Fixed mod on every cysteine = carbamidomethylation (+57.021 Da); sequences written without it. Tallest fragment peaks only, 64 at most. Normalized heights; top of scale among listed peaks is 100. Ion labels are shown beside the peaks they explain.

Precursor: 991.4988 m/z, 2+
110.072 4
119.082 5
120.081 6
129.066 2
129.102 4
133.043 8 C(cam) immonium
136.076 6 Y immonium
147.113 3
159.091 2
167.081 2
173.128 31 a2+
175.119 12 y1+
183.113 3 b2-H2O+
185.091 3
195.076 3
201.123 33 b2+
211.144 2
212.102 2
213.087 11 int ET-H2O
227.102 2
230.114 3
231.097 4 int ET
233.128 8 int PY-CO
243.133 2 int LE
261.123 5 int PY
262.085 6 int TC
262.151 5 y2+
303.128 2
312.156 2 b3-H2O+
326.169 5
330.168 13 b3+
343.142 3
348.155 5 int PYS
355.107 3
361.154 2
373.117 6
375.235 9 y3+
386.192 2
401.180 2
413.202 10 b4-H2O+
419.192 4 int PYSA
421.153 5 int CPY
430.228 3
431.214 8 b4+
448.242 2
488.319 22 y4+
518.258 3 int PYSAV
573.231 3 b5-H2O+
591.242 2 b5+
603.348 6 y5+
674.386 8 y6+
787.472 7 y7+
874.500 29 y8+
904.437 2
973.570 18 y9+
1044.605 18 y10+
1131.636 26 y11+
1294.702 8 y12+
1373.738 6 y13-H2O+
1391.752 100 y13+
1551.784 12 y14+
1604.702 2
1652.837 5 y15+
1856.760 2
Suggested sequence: SLETCPYSAVSLADILSR 99%
Formula: C85H140N22O30S
Bond coverage: 16 of 17
Neutral mass: 1980.983 Da

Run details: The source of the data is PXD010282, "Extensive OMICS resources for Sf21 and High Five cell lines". Organisms in this study: Spodoptera frugiperda and Trichoplusia ni. The sample: strain: Sf21; material: cells; extract: tryptic peptides, high pH reversed-phase prefractionated; method: MaxQuant Andromeda peak list, HCD FTMS. Protease for the digest: trypsin. Peaks come from MaxQuant's processed lists, in which most multiply charged fragments are given as 1+.